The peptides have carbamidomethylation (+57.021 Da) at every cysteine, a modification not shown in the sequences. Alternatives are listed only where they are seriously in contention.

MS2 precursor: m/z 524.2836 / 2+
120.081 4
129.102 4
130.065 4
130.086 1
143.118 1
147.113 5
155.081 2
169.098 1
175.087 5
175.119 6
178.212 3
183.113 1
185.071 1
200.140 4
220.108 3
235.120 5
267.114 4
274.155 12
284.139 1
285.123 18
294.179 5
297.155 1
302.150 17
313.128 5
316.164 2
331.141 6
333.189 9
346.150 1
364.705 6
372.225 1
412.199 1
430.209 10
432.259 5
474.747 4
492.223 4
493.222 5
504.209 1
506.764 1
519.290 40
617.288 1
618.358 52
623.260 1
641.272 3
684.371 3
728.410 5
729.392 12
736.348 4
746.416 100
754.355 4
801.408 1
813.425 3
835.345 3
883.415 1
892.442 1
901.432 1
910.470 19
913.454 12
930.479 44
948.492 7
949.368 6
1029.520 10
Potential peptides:
* VW(+15.99)QVSVSAR, 90%
Mods: oxidation on W2; Chemical formula: C46H74N14O14; Intensity explained: 67%; Backbone bonds with an ion: 7 of 8; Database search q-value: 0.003; Source protein: Small ribosomal subunit protein RACK1 (LOC118272196, A0A2H1WAA4); Protein positions: 311-319; Protein's organism: Spodoptera frugiperda; Precursor neutral mass: 1046.553 Da
Annotation:
- y7, 746.42
- y6, 618.36
- y8-H2O, 930.48
- y5, 519.29
- b2, 302.15
- y7-NH3, 729.39
- a2, 274.16
- b3, 430.21
- y3, 333.19
- y8, 948.49
- y7-H2O++, 364.71
- internal-W(+15.99)Q, 331.14
- y1, 175.12
- y7-H2O, 728.41
- y4, 432.26
- y8++, 474.75
- y3-NH3, 316.16
- b3-H2O, 412.20
- b2-H2O, 284.14

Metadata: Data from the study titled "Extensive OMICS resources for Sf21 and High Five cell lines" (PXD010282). The study covers Spodoptera frugiperda and Trichoplusia ni. Conditions of this sample: strain: High Five; material: cells; extract: tryptic peptides, high pH reversed-phase prefractionated; method: MaxQuant Andromeda peak list, HCD FTMS. Peptides were generated by digestion with trypsin. Fragments with a clear isotope pattern were recalculated as singly charged ions.